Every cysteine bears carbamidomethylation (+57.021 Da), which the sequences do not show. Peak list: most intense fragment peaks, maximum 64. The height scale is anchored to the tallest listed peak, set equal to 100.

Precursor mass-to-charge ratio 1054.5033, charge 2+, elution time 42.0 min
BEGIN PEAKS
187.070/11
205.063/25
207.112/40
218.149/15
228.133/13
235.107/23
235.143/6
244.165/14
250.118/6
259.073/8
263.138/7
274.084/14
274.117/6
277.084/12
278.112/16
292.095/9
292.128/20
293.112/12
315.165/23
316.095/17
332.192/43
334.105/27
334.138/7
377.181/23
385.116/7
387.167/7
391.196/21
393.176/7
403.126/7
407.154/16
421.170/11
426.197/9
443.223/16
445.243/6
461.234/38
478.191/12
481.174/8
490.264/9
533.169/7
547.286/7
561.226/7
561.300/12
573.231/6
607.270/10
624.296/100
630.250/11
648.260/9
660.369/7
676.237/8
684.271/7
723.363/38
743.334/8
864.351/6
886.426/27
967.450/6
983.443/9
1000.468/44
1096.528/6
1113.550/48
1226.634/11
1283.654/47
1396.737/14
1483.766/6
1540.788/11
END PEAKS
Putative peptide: SFGEM(+15.99)GSLGIINYVYENAK
How sure: 90%
Mods: oxidation on M5
Elemental formula: C94H142N22O31S
Intensity explained: 89%
Protein: acyl-CoA oxidase (Fjoh_3394, A5FEF7)
Position in protein: 569-587
Organism: Flavobacterium johnsoniae
Residues the ladder does not order: S1-F2, A18-K19
Ions assigned:
mz,ion
187.070,int GE
205.063,int M(+15.99)G
207.112,a2
218.149,y2
228.133,int IN
235.107,b2
235.143,int YV-CO
250.118,int NY-CO
259.073,int EM(+15.99)-H2O
263.138,int YV
274.084,int M(+15.99)GS-H2O
274.117,b3-H2O
277.084,int EM(+15.99)
278.112,int NY
292.095,int M(+15.99)GS
292.128,b3
293.112,int YE
315.165,y3-NH3
316.095,int GEM(+15.99)-H2O
332.192,y3
334.105,int GEM(+15.99)
334.138,int FGE
377.181,int NYV
391.196,int INY
393.176,a4
407.154,int YEN
421.170,b4
426.197,int YVY
443.223,y4-H2O
461.234,y4
478.191,int YENA
481.174,int FGEM(+15.99)
490.264,int INYV
561.226,b6-CH4SO
607.270,y5-NH3
624.296,y5
648.260,b7-CH4SO
723.363,y6
864.351,b9-H2O
886.426,y7
983.443,y8-NH3
1000.468,y8
1096.528,y9-NH3
1113.550,y9
1226.634,y10
1283.654,y11
1396.737,y12
1483.766,y13
1540.788,y14

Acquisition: Material from Flavobacterium johnsoniae UW101 was analysed. Experimental condition: strain: UW101; material: soluble fraction; extract: SDS-PAGE gel bands, trypsin digest. For digestion, trypsin was used. The mass spectrometer used for acquisition was Orbitrap Fusion Lumos.